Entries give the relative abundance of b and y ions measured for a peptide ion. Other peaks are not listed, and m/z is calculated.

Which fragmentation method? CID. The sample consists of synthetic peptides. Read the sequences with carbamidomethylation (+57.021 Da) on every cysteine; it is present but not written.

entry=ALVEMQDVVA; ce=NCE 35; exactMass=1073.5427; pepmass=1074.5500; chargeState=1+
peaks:
672.339(4) [b6]
787.365(10) [b7]
886.434(60) [b8]
985.502(100) [b9]

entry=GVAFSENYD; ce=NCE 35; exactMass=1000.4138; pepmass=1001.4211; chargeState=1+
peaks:
462.235(3) [b5]
540.194(10) [y4]
591.277(10) [b6]
627.226(17) [y5]
705.320(21) [b7]
774.294(40) [y6]
845.331(26) [y7]
868.384(100) [b8]
944.400(5) [y8]

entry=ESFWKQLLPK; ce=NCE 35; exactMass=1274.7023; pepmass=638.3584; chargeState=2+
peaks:
244.166(87) [y2]
357.250(17) [y3]
364.150(4) [b3]
456.787(13) [y7^2]
470.334(9) [y4]
530.321(52) [y8^2]
550.230(9) [b4]
573.837(52) [y9^2]
598.392(35) [y5]
726.487(43) [y6]
912.567(30) [y7]
919.467(17) [b7]
1032.551(100) [b8]
1059.635(4) [y8]

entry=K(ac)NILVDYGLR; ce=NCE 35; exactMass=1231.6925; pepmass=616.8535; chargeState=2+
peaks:
175.119(1) [y1]
285.156(35) [b2]
288.203(2) [y2]
345.224(15) [y3]
398.240(63) [b3]
508.288(56) [y4]
511.324(30) [b4]
531.801(2) [y9^2]
610.392(9) [b5]
623.315(55) [y5]
722.383(73) [y6]
725.419(21) [b6]
835.467(100) [y7]
888.483(7) [b7]
945.504(1) [b8]
948.551(46) [y8]
1058.588(5) [b9]
1062.594(6) [y9]

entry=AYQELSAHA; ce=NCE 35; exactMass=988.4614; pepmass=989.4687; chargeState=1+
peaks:
298.151(2) [y3]
363.166(2) [b3]
385.183(7) [y4]
492.209(4) [b4]
498.267(8) [y5]
605.293(11) [b5]
627.310(6) [y6]
692.325(4) [b6]
755.368(7) [y7]
763.362(12) [b7]
900.421(100) [b8]
918.432(11) [y8]

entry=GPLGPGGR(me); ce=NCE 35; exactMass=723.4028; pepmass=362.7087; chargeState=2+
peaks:
155.081(25) [b2]
189.135(2) [y1]
200.619(9) [y4^2]
229.130(1) [y5^2]
246.156(2) [y2]
268.166(27) [b3]
285.672(8) [y6^2]
303.178(3) [y3]
325.187(32) [b4]
334.198(14) [y7^2]
400.230(71) [y4]
422.240(2) [b5]
457.252(100) [y5]
479.261(2) [b6]
570.336(28) [y6]

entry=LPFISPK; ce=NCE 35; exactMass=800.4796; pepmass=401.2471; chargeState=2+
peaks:
211.144(6) [b2]
296.179(6) [y5^2]
331.198(4) [y3]
344.705(100) [y6^2]
358.213(3) [b3]
444.282(4) [y4]
471.297(1) [b4]
591.350(30) [y5]
688.403(21) [y6]

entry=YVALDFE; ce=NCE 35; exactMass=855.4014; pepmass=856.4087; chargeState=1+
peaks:
263.139(6) [b2]
295.129(8) [y2]
334.176(12) [b3]
410.156(5) [y3]
447.260(26) [b4]
523.240(18) [y4]
562.287(45) [b5]
594.277(36) [y5]
693.345(4) [y6]
709.356(100) [b6]

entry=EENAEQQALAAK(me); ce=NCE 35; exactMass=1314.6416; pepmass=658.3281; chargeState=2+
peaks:
232.166(21) [y2]
259.092(4) [b2]
303.203(49) [y3]
373.135(4) [b3]
416.287(27) [y4]
436.745(2) [y8^2]
444.173(7) [b4]
472.264(3) [y9^2]
487.324(37) [y5]
529.285(40) [y10^2]
573.215(10) [b5]
593.807(3) [y11^2]
615.382(50) [y6]
701.274(3) [b6]
743.441(100) [y7]
829.332(4) [b7]
872.484(76) [y8]
900.369(3) [b8]
943.521(22) [y9]
1013.453(11) [b9]
1057.564(19) [y10]
1084.491(9) [b10]
1155.528(10) [b11]